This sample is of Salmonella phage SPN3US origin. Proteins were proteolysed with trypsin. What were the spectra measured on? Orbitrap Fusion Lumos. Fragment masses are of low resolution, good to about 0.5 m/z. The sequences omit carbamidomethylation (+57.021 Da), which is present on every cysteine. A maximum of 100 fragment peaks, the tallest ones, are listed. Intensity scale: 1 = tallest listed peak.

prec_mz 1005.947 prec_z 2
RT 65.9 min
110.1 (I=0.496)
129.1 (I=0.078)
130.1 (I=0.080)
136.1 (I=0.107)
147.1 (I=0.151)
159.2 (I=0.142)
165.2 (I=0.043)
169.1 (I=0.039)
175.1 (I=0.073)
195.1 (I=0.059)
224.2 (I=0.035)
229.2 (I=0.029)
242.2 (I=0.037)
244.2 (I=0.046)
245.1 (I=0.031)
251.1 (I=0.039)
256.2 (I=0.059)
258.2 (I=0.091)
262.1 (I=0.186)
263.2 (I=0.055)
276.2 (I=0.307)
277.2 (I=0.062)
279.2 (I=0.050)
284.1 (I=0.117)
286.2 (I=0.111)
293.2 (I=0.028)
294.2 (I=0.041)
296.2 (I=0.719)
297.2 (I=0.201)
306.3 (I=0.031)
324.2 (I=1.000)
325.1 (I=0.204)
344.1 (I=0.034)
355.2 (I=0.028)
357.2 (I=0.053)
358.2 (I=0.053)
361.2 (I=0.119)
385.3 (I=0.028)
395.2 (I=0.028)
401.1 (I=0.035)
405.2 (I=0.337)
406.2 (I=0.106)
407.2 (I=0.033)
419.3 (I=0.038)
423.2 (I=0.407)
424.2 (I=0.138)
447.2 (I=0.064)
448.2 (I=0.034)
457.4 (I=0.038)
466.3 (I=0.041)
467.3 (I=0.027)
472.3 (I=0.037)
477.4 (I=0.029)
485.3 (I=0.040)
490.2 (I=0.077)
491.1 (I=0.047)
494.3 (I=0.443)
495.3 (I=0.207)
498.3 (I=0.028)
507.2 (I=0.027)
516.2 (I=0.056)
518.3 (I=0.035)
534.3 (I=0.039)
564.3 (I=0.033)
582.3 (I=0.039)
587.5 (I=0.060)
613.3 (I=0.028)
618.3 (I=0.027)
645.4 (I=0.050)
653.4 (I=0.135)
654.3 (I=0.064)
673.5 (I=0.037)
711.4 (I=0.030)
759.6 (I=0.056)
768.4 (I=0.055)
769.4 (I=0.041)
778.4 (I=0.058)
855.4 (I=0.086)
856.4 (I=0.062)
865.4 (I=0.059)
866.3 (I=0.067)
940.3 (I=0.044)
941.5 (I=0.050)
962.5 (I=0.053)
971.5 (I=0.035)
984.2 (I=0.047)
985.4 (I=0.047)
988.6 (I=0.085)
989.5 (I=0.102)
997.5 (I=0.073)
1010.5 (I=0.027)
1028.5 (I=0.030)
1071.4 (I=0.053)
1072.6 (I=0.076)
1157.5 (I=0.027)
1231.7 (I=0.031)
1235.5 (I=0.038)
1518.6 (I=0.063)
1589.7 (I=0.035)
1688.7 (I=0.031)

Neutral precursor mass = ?
From (m/z − 1.00728) × 2 we get 2009.879 Da.

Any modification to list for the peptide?
No modification to report.

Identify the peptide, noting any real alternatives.
HWVAPWYSESDYEVDK (near certain)

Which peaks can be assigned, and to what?
y1-H2O 129.1, y1-NH3 130.1, imm(Y) 136.1, y1 147.1, imm(W) 159.2, y2-H2O 244.2, y2 262.1, a2 296.2, b2-H2O 306.3, b2 324.2, y3-NH3 344.1, y3 361.2, a3 395.2, b3-H2O 405.2, b3-H2O iso1 406.2, b3 423.2, b3 iso1 424.2, a4 466.3, y4-H2O 472.3, y4 490.2, b4 494.3, y5 653.4, y5 iso1 654.3, y6 768.4, y7 855.4, b7 940.3, y9 1071.4

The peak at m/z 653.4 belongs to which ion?
At m/z 653.4 the ion is y5, which denotes the last 5 residues (YEVDK), charge 1+.

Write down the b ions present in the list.
b2, b3, b4 and b7.

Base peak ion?
The signal at m/z 324.2 corresponds to b2, namely the first 2 residues (HW), charge 1+.